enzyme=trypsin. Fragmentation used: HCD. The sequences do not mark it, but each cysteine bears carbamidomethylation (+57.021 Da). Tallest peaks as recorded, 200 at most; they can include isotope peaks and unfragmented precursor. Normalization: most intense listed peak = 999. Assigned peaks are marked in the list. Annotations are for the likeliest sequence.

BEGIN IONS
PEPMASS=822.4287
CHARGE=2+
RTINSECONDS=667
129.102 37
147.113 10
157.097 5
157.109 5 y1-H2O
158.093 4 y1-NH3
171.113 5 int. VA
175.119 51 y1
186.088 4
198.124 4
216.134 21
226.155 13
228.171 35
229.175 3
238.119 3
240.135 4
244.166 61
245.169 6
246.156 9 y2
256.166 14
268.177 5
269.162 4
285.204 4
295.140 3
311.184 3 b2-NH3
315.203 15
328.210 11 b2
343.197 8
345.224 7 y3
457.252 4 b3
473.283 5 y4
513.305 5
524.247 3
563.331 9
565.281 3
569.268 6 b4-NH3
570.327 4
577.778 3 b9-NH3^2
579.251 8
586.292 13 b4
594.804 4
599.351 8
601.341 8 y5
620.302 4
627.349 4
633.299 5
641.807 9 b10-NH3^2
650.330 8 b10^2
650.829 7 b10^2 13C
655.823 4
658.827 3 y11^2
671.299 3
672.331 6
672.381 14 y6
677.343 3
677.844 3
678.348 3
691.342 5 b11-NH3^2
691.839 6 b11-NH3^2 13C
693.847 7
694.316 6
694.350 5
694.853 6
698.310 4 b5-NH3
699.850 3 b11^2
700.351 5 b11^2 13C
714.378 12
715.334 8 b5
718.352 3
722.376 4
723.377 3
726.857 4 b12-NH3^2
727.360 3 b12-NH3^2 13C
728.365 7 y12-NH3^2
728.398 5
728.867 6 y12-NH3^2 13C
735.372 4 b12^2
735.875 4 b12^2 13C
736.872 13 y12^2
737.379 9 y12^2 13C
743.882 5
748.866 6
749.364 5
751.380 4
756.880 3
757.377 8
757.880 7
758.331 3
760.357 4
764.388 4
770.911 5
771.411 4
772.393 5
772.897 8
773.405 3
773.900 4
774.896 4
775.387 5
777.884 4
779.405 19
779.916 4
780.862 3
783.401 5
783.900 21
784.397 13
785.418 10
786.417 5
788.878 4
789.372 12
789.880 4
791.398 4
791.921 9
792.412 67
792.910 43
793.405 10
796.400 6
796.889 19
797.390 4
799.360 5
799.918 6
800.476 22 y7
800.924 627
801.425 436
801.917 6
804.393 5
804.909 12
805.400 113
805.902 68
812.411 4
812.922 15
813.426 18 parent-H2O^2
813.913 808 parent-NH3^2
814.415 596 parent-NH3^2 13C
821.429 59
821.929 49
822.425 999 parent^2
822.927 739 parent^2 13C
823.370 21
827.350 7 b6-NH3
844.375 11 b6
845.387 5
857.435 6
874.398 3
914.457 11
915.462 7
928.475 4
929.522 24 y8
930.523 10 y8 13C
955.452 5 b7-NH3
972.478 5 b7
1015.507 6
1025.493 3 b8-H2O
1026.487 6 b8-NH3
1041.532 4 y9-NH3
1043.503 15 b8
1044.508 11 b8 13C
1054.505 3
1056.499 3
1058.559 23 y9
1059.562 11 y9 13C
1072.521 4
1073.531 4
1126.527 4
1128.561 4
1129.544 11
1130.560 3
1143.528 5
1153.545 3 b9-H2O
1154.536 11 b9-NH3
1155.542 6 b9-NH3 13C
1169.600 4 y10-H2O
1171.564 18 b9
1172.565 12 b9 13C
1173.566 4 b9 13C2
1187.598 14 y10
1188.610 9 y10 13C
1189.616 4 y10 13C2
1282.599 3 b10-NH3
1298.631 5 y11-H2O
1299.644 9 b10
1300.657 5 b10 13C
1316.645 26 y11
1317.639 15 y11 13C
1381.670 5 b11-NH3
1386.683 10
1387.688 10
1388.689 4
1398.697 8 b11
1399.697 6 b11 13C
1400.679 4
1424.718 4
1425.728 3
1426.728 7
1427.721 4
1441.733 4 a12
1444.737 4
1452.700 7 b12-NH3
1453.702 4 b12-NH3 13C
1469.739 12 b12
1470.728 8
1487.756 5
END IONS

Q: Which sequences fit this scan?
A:
1) (carb)-KREEEEKAQQVAR: 0.99

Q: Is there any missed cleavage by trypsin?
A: After K1, R2 and K7; 3 in total.

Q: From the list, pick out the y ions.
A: y1, y2, y3, y4, y5, y6, y7, y8, y9, y10, y11 and y12.

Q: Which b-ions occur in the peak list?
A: b2, b3, b4, b5, b6, b7, b8, b9, b10, b11 and b12.

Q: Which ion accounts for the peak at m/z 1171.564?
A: You are looking at b9 at m/z 1171.564, which corresponds to the first 9 residues (KREEEEKAQ), charge 1+.